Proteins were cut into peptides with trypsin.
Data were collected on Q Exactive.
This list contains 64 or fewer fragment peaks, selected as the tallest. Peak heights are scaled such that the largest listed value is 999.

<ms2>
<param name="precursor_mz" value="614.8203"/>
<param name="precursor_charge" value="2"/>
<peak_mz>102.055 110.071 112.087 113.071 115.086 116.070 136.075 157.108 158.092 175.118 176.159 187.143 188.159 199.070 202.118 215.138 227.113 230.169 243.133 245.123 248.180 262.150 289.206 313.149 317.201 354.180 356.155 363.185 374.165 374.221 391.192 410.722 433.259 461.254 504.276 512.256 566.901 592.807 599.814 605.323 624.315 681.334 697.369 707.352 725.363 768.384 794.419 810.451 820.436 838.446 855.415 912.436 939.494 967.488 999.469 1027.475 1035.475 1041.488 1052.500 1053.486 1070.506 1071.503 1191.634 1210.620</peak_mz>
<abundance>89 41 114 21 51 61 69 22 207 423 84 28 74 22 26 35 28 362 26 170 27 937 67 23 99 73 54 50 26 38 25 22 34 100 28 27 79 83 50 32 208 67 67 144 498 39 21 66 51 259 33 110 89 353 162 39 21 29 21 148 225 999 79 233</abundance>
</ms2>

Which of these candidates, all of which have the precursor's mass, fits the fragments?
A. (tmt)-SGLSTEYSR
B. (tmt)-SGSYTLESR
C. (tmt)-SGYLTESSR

B, namely (tmt)-SGSYTLESR. Matching b and y ions: 7 for A, 15 for B and 7 for C.

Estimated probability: 0.99
Peak assignments: 175.118 is y(1), 262.150 is y(2), 391.192 is y(3), 504.276 is y(4), 605.323 is y(5), 768.384 is y(6), 855.415 is y(7), 912.436 is y(8), 317.201 is b(1), 374.221 is b(2), 461.254 is b(3), 624.315 is b(4), 725.363 is b(5), 838.446 is b(6), 967.488 is b(7), 157.108 is y(1)-H2O, 158.092 is y(1)-NH3, 245.123 is y(2)-NH3, 374.165 is y(3)-NH3, 707.352 is b(5)-H2O, 820.436 is b(6)-H2O, 289.206 is a(1), 433.259 is a(3), 697.369 is a(5), 810.451 is a(6), 939.494 is a(7), 187.143 is internal-TL-CO, 215.138 is internal-TL, 243.133 is internal-LE, 102.055 is Imm-E, 112.087 is Imm-R-NH3, 136.075 is Imm-Y, 230.169 is cleaved tag